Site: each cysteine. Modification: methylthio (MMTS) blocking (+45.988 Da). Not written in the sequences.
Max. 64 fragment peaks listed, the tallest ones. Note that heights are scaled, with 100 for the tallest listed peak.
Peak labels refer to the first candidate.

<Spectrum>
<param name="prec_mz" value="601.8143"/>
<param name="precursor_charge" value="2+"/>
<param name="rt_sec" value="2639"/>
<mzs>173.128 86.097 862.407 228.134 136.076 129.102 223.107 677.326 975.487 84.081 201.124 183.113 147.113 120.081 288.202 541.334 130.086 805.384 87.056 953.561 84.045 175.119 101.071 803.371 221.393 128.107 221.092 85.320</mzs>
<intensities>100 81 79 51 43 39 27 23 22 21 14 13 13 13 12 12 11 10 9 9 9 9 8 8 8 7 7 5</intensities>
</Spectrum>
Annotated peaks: {"84.045": "imm(E-H2O)", "86.097": "imm(L/I)", "101.071": "a2", "175.119": "y1", "228.134": "b3", "288.202": "y2", "677.326": "y5", "805.384": "y6", "862.407": "y7", "975.487": "y8"}
Candidate: AGVLGQMEELR (confidence 0.99)
PTMs: none
Molecular formula: C50H87N15O17S
Calculated monoisotopic mass: 1201.6125 Da
Precursor error: +1.3 ppm
Explained intensity: 46%
Cleavages seen: 6 of 10
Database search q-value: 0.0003
Protein: Myosin heavy chain, muscle-like (LOC103512418, A0A3Q0IZQ4)
Location: 105-115
Taxon: Diaphorina citri
Precursor neutral mass: 1201.614 Da
Order not shown by the fragments: A1-V3, M7-E9

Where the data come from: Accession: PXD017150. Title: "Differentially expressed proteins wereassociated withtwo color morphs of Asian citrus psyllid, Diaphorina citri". The sample was prepared from Diaphorina citri. The peptides come from proteins digested with trypsin. Spectra were acquired on Q Exactive.